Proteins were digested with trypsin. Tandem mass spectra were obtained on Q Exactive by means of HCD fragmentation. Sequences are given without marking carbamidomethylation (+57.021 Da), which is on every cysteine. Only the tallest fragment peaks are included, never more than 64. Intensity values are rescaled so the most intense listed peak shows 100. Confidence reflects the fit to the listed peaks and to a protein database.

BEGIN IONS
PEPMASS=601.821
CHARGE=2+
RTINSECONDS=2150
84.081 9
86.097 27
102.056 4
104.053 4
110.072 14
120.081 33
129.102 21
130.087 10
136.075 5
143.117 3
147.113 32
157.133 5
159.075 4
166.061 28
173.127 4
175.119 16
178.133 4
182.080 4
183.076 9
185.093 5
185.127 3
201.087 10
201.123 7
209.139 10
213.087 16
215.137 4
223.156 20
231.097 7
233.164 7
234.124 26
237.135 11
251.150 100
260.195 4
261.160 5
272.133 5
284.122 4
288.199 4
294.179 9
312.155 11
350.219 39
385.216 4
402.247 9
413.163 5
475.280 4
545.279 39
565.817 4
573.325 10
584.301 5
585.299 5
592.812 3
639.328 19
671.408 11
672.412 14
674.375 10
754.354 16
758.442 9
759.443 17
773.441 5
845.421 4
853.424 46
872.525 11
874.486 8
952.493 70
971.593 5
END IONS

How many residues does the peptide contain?
10 residues long.

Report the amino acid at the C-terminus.
Residue: arginine (R).

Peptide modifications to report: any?
The answer is no.

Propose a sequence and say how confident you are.
LHVVDSFVMR
Estimated confidence: very strong, 99%

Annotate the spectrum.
{"175.119": "y1", "639.328": "y5", "754.354": "y6", "853.424": "y7", "952.493": "y8", "545.279": "y9^2", "251.150": "b2", "350.219": "b3", "223.156": "a2", "592.812": "prec-H2O^2", "209.139": "internal HV-CO", "237.135": "internal HV", "86.097": "immonium L/I", "104.053": "immonium M", "110.072": "immonium H", "120.081": "immonium F"}

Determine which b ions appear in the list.
b2 and b3.